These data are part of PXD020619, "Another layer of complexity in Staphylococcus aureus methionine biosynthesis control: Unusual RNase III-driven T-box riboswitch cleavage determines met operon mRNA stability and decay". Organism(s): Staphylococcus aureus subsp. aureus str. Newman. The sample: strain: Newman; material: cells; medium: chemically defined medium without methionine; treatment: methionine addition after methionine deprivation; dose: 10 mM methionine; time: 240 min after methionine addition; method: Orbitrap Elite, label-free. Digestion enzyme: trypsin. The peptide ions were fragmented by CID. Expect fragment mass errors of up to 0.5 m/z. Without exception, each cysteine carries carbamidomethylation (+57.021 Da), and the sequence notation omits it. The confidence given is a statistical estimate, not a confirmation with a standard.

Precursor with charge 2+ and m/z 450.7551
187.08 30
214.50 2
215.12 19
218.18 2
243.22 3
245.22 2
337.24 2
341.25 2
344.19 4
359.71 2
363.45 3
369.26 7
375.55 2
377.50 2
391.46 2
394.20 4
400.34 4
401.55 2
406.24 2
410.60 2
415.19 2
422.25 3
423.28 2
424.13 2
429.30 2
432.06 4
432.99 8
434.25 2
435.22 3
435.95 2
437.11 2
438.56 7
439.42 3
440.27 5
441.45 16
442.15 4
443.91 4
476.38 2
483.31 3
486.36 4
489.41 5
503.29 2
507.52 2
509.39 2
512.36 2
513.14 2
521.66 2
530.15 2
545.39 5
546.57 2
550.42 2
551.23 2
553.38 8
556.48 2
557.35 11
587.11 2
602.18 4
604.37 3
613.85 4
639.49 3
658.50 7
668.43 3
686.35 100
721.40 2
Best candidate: TIEAPIEK
P(correct): 0.98
Molecular formula: C40H69N9O14
Calculated monoisotopic mass: 899.4964 Da
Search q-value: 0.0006
Protein: Activator of Hsp90 ATPase homologue 1/2-like C-terminal domain-containing protein (NWMN_2305, A0A0H3KEU4)
Residues: 15-22
Protein's organism: Staphylococcus aureus
Observed mass: 899.496 Da
Ion assignments: y6 686.35, a2 187.08, b2 215.12, y5 557.35, b3 344.19, y4 486.36, y6-H2O 668.43, b4 415.19, b5 512.36